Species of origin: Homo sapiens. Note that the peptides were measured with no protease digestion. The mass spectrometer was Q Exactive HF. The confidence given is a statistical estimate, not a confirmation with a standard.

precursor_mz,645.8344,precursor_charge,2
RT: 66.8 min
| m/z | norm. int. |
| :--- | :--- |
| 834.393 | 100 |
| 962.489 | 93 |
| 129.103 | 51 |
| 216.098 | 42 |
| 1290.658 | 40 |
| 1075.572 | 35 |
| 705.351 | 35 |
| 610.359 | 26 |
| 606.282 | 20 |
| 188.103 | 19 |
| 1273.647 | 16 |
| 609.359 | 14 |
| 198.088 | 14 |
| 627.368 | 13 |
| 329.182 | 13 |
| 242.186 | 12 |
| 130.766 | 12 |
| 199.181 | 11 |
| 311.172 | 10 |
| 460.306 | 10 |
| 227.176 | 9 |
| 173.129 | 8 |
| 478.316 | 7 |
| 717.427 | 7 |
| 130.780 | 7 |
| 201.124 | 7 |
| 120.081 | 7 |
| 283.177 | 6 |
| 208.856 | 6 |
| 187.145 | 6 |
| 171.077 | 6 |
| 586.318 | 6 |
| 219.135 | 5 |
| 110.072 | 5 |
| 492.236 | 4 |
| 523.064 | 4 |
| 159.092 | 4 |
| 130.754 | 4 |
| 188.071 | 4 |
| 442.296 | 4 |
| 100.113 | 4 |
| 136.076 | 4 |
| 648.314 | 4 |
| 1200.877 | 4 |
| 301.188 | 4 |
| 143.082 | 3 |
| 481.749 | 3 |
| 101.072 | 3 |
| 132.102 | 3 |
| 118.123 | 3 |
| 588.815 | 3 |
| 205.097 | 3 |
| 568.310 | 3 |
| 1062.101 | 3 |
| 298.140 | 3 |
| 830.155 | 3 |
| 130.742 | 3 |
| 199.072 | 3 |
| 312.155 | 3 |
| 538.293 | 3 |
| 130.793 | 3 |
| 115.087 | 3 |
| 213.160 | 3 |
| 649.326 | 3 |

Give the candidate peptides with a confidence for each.
NTLKEVNMRW (99%)

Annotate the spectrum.
imm(W) (159.092) | a2 (188.103) | b2-H2O (198.088) | b2-NH3 (199.072) | y1 (205.097) | b2 (216.098) | internal LK (242.186) | a3 (301.188) | b3-H2O (311.172) | b3-NH3 (312.155) | b3 (329.182) | y7²⁺ (481.749) | y3 (492.236) | y8²⁺ (538.293) | b5-H2O (568.310) | b5 (586.318) | y9²⁺ (588.815) | y4 (606.282) | y5 (705.351) | y6 (834.393) | y7 (962.489) | y8 (1075.572) | precursor (1290.658)